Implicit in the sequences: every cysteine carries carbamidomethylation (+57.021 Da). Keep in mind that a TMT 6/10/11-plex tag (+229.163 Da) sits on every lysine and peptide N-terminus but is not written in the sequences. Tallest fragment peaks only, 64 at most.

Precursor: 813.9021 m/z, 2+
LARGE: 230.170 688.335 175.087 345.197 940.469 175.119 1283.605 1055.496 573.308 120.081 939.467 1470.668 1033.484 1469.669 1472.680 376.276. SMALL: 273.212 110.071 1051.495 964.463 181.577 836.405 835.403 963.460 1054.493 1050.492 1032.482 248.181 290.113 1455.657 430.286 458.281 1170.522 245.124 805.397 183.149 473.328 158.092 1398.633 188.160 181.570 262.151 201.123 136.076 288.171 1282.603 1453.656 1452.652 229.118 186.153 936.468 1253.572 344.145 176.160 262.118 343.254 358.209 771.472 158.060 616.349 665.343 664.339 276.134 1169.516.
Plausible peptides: {"DLDDFQSW[Oxidation]LSR": 0.75}
Fragment ions: 175.119 -> y1 | 262.151 -> y2 | 664.339 -> y5 | 939.467 -> y7 | 1054.493 -> y8 | 1169.516 -> y9 | 1282.603 -> y10 | 345.197 -> b1 | 458.281 -> b2 | 573.308 -> b3 | 688.335 -> b4 | 835.403 -> b5 | 963.460 -> b6 | 1050.492 -> b7 | 158.092 -> y1-NH3 | 245.124 -> y2-NH3 | 358.209 -> y3-NH3 | 1032.482 -> b7-H2O | 430.286 -> a2 | 344.145 -> internal LDD | 120.081 -> imm(F) | 230.170 -> cleaved tag | 836.405 -> b5 isotope | 964.463 -> b6 isotope

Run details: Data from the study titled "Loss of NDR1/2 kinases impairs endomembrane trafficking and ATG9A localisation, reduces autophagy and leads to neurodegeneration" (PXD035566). The sample derives from Mus musculus. Experimental condition: strain: C57BL/6J background; material: hippocampus; time: postnatal day 20; extract: total proteome (phospho-enrichment flow-through), high-pH reversed-phase fraction; tmt mix: 5 control and 5 Ndr1/2 double knockout hippocampi; fraction: high-pH fraction 4. Digestion: trypsin. Spectra from Orbitrap Eclipse, fragmentation method HCD.